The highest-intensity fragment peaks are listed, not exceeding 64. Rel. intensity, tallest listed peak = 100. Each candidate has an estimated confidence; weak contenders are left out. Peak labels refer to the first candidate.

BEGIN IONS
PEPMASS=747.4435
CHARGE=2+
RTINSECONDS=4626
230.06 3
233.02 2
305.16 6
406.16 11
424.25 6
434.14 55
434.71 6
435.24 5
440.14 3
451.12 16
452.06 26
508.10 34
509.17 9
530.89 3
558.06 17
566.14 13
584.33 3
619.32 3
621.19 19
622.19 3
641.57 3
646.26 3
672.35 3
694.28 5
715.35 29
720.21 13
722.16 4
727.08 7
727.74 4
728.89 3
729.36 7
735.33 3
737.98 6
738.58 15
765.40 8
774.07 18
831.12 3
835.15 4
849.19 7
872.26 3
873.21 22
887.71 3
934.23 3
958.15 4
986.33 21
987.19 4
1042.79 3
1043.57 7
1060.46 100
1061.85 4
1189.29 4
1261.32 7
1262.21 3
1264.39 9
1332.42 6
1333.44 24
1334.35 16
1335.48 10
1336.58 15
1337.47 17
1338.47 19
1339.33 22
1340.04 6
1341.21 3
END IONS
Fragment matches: 1060.46 y7 | 434.14 b1 | 508.10 y2 | 873.21 b5 | 986.33 b6 | 621.19 y3 | 774.07 b4 | 451.12 y1 | 720.21 y4 | 406.16 a1 | 509.17 y2 isotope | 987.19 b6 isotope | 622.19 y3 isotope
Match: (tmtpro)-EPNEVIGK(tmtpro) (99%)
PTMs: a TMTpro tag on the N-terminus and a TMTpro tag on K8
Molecular formula: C54[13C]14H114N12[15N]4O20
Mass error: -1.5 ppm
Share of listed intensity explained: 45%
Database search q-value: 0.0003
Observed mass: 1492.872 Da

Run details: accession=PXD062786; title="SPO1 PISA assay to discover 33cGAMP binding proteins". Species: Bacillus phage SPO1. Proteins were proteolysed with trypsin. The spectra come from Orbitrap Eclipse, and fragmentation was by CID. Expect fragment mass errors of up to 0.5 m/z.